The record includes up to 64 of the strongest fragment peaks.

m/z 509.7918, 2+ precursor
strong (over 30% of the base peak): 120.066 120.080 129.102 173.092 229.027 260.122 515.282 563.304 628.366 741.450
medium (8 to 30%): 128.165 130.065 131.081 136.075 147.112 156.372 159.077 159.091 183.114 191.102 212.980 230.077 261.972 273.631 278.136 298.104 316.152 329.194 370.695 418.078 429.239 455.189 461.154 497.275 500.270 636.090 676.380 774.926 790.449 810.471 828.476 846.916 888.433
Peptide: KALSDLISAT (confident)
PTMs: none
Precursor mass error: -1.5 ppm
Explained intensity: 48%
Backbone bonds with an ion: 5 of 9
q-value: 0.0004
Neutral mass: 1017.569 Da
Fragment ions: y1 120.066, int(SA-CO) 131.081, int(SA) 159.077, y2-H2O 173.092, b2-NH3 183.114, y2 191.102, y3-H2O 260.122, y3 278.136, int(LSD) 316.152, b5-H2O 497.275, b5 515.282, b6 628.366, b7 741.450, b8-H2O 810.471, b8 828.476

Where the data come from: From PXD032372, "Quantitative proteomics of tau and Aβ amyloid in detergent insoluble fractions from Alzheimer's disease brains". The sample was taken from Homo sapiens. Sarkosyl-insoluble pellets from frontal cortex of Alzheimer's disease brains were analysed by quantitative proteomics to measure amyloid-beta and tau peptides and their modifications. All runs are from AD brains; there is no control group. Sample conditions: material: frontal cortex; clinical group: Alzheimer's disease. Digest: Lys-N. Fragment spectra were generated by HCD and measured on Orbitrap Eclipse.